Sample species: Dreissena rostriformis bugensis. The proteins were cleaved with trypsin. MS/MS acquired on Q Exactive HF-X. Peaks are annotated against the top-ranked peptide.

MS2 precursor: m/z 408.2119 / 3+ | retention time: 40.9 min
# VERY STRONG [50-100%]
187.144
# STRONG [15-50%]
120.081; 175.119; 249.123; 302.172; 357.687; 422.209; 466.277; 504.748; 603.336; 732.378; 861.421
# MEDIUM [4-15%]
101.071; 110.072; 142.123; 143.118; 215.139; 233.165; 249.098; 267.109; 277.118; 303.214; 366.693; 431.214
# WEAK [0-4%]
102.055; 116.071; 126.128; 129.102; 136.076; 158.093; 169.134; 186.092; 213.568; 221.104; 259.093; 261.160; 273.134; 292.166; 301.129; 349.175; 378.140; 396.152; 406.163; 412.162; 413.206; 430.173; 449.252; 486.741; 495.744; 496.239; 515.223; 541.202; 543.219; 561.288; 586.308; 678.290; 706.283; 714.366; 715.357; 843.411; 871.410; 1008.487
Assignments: y1 +R (175.119), y2 +K (303.214), y3 +Y (466.277), y4 +H (603.336), y4(2+) (302.172), y5 +E (732.378), y5(2+) (366.693), y6 +E (861.421), y6(2+) (431.214), y7 +F (1008.487), y7(2+) (504.748), y8(2+) +L (561.288), b2 +TL (215.139), y1-17 (158.093), y3-17 (449.252), y4-17 (586.308), y5-18 (714.366), y5-17 (715.357), y5-18(2+) (357.687), y6-18 (843.411), y6-18(2+) (422.209), y7-18(2+) (495.744), y7-17(2+) (496.239), a2 (187.144), int LF-28 (233.165), int EH-18 (249.098), int FE-28 (249.123), int EE (259.093), int LF (261.160), int EH (267.109), int HY-28 (273.134), int FE (277.118), int YK (292.166), int HY (301.129), int EEH-18 (378.140), int EEH (396.152), int FEE (406.163), int EHY-18 (412.162), int EHY (430.173), int FEEH (543.219), imm. E (102.055), imm. H (110.072), imm. F (120.081), imm. Y (136.076)
Best candidate: TLFEEHYKR, probability 0.99
Molecular formula: C56H83N15O16; Precursor mass error: -0.3 ppm; Intensity explained: 90%; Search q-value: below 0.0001; From protein: Glutathione S-transferase (DPMN_004069, A0A9D4RVK1); Residues whose order the peaks leave open: none